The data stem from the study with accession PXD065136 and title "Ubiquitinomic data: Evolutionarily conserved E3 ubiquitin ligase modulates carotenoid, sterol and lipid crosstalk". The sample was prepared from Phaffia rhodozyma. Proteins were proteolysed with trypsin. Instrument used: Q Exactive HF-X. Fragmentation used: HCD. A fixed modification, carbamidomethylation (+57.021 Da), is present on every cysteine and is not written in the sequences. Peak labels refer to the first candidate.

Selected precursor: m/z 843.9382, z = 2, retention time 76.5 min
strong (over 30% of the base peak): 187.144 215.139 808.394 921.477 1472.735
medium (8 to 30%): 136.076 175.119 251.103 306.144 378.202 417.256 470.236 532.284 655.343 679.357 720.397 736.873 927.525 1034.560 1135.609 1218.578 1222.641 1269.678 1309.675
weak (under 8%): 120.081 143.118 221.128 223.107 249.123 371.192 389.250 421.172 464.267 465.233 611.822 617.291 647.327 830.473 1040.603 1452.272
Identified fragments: {"175.119": "y(1) +R", "417.256": "y(3) +NK", "532.284": "y(4) +D", "679.357": "y(5) +F", "808.394": "y(6) +E", "921.477": "y(7) +I", "1034.560": "y(8) +L", "1135.609": "y(9) +T", "1222.641": "y(10) +S", "611.822": "y(10)^2", "1309.675": "y(11) +S", "655.343": "y(11)^2", "1472.735": "y(12) +Y", "736.873": "y(12)^2", "215.139": "b(2) +TI", "378.202": "b(3) +Y", "465.233": "b(4) +S", "187.144": "a(2)", "223.107": "internal-YS-28", "251.103": "internal-YS", "120.081": "immonium F", "136.076": "immonium Y"}
First choice: TIYSSTLIEFDNKR
Confidence in the match: near certain
Modifications: none
Monoisotopic mass: 1685.8625 Da
Precursor mass error: -0.4 ppm
Cleavages seen: 11 of 13
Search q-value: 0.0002
From protein: H/ACA ribonucleoprotein complex subunit CBF5 (A0A0F7SG67)
Location: 181-194
Order not shown by the fragments: T1-I2, N12-K13